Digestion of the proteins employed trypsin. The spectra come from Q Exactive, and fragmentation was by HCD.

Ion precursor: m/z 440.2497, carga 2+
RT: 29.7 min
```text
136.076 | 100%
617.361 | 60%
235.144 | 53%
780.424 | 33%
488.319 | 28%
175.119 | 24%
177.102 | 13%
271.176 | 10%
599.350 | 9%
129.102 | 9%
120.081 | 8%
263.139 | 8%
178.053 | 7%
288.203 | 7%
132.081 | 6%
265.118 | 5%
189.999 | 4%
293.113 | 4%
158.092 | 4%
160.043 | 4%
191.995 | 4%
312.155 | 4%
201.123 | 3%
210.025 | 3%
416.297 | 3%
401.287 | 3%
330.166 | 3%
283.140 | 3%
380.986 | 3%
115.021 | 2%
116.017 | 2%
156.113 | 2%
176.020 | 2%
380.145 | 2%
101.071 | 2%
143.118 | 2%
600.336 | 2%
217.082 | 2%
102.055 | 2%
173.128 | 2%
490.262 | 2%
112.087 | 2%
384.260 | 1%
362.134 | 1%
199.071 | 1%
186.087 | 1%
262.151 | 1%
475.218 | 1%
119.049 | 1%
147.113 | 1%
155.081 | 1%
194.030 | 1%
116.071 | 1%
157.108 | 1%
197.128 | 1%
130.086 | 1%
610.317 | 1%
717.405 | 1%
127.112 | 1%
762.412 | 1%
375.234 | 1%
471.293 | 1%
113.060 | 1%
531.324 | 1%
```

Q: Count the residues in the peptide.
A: Its length is 7 residues.

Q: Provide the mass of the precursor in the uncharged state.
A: Neutral mass: 878.485 Da; formula: (m/z − 1.00728) × 2.

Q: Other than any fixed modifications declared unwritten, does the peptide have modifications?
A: No.

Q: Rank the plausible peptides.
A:
  VYESILR (confidence 99%)

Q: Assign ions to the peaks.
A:
immonium E	102.055
immonium R-NH3	112.087
immonium Y	136.076
y1-H2O	157.108
y1-NH3	158.092
internal-SI-CO	173.128
y1	175.119
internal-ES-H2O	199.071
internal-SI	201.123
internal-ES	217.082
a2	235.144
b2	263.139
internal-YE-CO	265.118
y2-NH3	271.176
y2	288.203
internal-YE	293.113
internal-ESI-H2O	312.155
internal-ESI	330.166
internal-YES-H2O	362.134
internal-YES	380.145
y3-NH3	384.260
y3	401.287
y4-NH3	471.293
y4	488.319
y5-H2O	599.350
y5-NH3	600.336
y5	617.361
y6-H2O	762.412
y6	780.424

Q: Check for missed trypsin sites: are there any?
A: The peptide contains none.

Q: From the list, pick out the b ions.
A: b2.

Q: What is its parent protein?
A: VWFD domain-containing protein (A0A1I8H5S9), residues 731 to 737; it is shared, with other genes numbering 3.

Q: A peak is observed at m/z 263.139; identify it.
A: The peak at m/z 263.139 is the ion b2, which here means the first 2 residues (VY), charge 1+.